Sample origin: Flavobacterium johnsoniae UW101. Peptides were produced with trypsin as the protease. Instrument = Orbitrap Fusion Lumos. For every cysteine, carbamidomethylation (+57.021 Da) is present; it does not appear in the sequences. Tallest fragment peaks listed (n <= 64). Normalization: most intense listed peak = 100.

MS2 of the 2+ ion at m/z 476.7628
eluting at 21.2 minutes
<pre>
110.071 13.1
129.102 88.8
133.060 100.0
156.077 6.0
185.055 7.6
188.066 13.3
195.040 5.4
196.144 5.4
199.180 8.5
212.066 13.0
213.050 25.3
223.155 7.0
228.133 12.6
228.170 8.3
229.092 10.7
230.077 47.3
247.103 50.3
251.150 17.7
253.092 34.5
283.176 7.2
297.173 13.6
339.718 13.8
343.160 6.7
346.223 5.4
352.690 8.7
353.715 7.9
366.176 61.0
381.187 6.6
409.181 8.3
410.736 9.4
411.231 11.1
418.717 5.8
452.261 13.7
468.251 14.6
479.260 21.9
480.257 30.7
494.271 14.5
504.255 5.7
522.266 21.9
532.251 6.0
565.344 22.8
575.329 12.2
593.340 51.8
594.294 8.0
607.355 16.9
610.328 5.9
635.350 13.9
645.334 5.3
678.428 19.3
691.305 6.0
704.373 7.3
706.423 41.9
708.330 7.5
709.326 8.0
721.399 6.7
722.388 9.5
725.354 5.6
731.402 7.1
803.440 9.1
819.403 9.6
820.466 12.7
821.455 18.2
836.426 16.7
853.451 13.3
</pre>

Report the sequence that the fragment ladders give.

Given a precursor m/z of 476.7628 and a charge of 2+, the neutral mass equals 951.511 Da.

From a start of water plus a proton (19.018), the y ions read from the C-terminal end:
y1 133.060: +114.042 = N
y2 247.103: +114.043 = N
y ion 610.328: +363.225 = a gap that this step does not resolve
y ion 725.354: +115.026 = D
y ion 853.451: +128.097 = K
Spacing between the final y ion and MH+: 99.07 = V

Stepping through the b ions from the N-terminus, beginning from a proton (1.007):
b2 228.170: +227.163 = a gap that could be K + V
b4 480.257: +252.087 = a gap that could be D + H
b5 593.340: +113.083 = L/I
b6 706.423: +113.083 = L/I
b7 820.466: +114.043 = N
From the final b ion to the whole peptide (MH+ minus water): 114.04 = N

From b 480.257, y 610.328 and the neutral mass: 137.06 = H

VKDHLINN is the matched peptide, and its calculated mass is 951.514 Da. Note that the steps do not separate L from I.

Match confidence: 99%
Annotation: 133.060: y1; 247.103: y2; 610.328: y5; 725.354: y6; 853.451: y7; 228.170: b2; 480.257: b4; 593.340: b5; 297.173: b5(2+); 706.423: b6; 353.715: b6(2+); 820.466: b7; 410.736: b7(2+); 229.092: y2-18; 230.077: y2-17; 343.160: y3-17; 708.330: y6-17; 836.426: y7-17; 418.717: y7-17(2+); 575.329: b5-18; 803.440: b7-17; 452.261: a4; 565.344: a5; 678.428: a6; 468.251: parent-17(2+); 223.155: HL-28 internal; 228.133: IN internal; 251.150: HL internal; 253.092: DH internal; 366.176: DHL internal; 381.187: KDH internal; 479.260: DHLI internal; 494.271: KDHL internal; 110.071: imm H